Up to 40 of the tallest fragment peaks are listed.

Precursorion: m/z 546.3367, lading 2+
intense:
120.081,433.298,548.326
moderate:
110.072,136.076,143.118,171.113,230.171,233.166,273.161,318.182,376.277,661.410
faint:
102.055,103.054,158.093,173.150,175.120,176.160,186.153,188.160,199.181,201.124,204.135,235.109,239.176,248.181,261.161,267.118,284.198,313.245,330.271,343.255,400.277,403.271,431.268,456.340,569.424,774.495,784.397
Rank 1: GLFIIDGK(tmt) [very strong]
PTMs: a TMT 6/10/11-plex tag on K8
Source protein: Peroxiredoxin-2 (PRDX2, P32119)
Organism: Homo sapiens
Annotation: 120.081 -> immonium F, 433.298 -> y2, 548.326 -> y3, 230.171 -> intact tag, 318.182 -> b3, 661.410 -> y4, 376.277 -> y1, 233.166 -> internal LF-CO, 171.113 -> b2, 143.118 -> a2, 774.495 -> y5, 261.161 -> internal LF, 403.271 -> a4, 431.268 -> b4

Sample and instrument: Organism: Homo sapiens. Sample details: strain: iPSC line with NKX2-1 GFP and SFTPC tdTomato reporters; material: iPSC-derived alveolar epithelial type 2 cells; genotype: doxycycline-inducible KRAS G12D in AAVS1; extract: whole proteome; tmt mix: doxycycline vs vehicle. Protease: trypsin. Source instrument: Q Exactive HF-X. Fragment peaks have been charge-reduced to 1+ wherever their charge could be determined.